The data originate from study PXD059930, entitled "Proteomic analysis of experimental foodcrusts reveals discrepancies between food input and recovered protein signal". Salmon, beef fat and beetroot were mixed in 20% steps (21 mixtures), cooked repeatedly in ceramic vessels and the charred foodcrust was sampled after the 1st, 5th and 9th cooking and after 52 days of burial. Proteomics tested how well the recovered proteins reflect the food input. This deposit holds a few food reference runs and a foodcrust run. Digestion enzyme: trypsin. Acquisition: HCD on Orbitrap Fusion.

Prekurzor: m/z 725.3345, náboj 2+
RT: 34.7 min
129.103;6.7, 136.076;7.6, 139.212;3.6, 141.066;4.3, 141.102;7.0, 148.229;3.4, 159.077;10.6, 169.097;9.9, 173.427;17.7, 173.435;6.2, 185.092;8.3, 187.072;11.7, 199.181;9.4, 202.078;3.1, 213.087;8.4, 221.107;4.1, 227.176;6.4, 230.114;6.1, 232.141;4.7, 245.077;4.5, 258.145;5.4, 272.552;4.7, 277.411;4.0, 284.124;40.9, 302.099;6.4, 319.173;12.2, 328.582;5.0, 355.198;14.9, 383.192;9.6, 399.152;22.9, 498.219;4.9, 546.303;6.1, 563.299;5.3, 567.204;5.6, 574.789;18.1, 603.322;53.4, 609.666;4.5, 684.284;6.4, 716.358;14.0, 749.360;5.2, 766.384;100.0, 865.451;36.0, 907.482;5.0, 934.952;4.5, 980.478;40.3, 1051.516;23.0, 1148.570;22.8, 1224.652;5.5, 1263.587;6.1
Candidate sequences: {"GEDPADVYGNISGR": "99%"}
Formula: C60H92N18O24; Share of listed intensity explained: 77%; Bond coverage: 10 of 13; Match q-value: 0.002; Observed mass: 1448.654 Da; Cleavage: one end was not made by the enzyme; Residues whose order the peaks leave open: G1-E2, N10-I11, G13-R14
Fragment matches: Imm-Y at 136.076, int(PA-CO) at 141.102, a2 at 159.077, int(PA) at 169.097, int(DP-CO) at 185.092, b2 at 187.072, int(DP) at 213.087, y2 at 232.141, int(ED) at 245.077, int(ISG) at 258.145, int(DPA) at 284.124, b3 at 302.099, y3 at 319.173, int(PADV) at 383.192, b4 at 399.152, y5 at 546.303, b6-H2O at 567.204, y11^2 at 574.789, y6 at 603.322, b7 at 684.284, y7-NH3 at 749.360, y7 at 766.384, y8 at 865.451, y9 at 980.478, y10 at 1051.516, y11 at 1148.570, y12 at 1263.587